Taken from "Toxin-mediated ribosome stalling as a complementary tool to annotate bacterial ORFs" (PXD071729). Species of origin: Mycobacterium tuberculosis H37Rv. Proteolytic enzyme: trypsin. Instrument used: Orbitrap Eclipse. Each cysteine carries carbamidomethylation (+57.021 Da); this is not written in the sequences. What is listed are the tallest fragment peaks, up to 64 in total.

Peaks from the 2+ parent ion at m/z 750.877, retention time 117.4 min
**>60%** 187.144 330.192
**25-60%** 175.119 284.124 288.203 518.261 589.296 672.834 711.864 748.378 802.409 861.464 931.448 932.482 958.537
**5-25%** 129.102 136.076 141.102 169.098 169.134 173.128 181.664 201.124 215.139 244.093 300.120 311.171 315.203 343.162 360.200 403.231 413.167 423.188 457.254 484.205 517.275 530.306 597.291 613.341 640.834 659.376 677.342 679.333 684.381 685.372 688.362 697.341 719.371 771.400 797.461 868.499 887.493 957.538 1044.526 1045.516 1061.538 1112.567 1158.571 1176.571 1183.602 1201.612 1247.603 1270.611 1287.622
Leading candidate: GVPADEALAM[Oxidation]GLANR - very strong, 99%
Modifications: oxidation on M10 | Calculated monoisotopic mass: 1499.7402 Da | Explained intensity: 31% | Cleavages seen: 10 of 14 | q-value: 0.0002 | Organism: Mycobacterium tuberculosis | Measured neutral mass: 1499.739 Da | Residues whose order the peaks leave open: G1-V2, E6-A7, G11-L12, A13-N14
Assignments:
- 129.102: a2
- 175.119: y1
- 284.124: int(PAD)
- 360.200: y3
- 413.167: int(PADE)
- 484.205: int(PADEA)
- 530.306: y5
- 597.291: int(PADEAL)
- 613.341: y6-64
- 640.834: y13-64^2
- 672.834: y13^2
- 677.342: y6
- 684.381: y7-64
- 748.378: y7
- 797.461: y8-64
- 861.464: y8
- 868.499: y9-64
- 1061.538: y10
- 1112.567: y11-64
- 1176.571: y11
- 1183.602: y12-64
- 1247.603: y12